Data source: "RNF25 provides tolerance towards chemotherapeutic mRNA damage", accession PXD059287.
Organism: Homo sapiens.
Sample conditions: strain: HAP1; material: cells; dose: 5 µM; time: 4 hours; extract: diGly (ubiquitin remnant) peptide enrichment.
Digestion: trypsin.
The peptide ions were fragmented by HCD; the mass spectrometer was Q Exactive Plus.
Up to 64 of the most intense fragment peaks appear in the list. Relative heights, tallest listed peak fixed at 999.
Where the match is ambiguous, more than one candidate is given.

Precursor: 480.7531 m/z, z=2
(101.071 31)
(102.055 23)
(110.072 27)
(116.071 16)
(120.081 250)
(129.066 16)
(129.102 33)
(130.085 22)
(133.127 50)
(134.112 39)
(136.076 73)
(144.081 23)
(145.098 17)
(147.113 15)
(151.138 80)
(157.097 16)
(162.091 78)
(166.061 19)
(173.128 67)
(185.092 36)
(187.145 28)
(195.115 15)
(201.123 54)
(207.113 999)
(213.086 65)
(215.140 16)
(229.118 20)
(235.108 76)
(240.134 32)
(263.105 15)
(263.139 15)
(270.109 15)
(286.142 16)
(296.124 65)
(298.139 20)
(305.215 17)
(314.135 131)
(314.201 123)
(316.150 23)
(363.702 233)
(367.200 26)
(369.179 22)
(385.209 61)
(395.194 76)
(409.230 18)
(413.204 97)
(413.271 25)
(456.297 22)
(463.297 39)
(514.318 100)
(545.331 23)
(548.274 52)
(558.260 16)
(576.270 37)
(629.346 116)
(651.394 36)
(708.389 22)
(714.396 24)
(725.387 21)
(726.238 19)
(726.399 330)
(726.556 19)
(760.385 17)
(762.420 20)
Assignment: SFPDTVYK[Label:2H(4)] (prob. 99%)
PTMs: a SILAC label on K8 | Elemental formula: C45H61[2H]4N9O14 | Theoretical neutral mass: 959.4902 Da | Precursor error: +1.5 ppm | Matched intensity: 75% | From protein: Dihydropyrimidinase-related protein 5 (DPYSL5, Q9BPU6) | Location: 466-473 | Protein's organism: Homo sapiens | Precursor neutral mass: 959.492 Da | Stretches of unproven order: S1-F2
Ion assignments:
151.138 y1
314.201 y2
413.271 y3
514.318 y4
629.346 y5
726.399 y6
363.702 y6++
235.108 b2
133.127 y1-H2O
134.112 y1-NH3
708.389 y6-H2O
207.113 a2
173.128 TV-CO internal
185.092 PD-CO internal
201.123 TV internal
213.086 PD internal
263.139 VY internal
296.124 PDT-H2O internal
298.139 DTV-H2O internal
314.135 PDT internal
316.150 DTV internal
413.204 PDTV internal
576.270 PDTVY internal
120.081 immonium F
136.076 immonium Y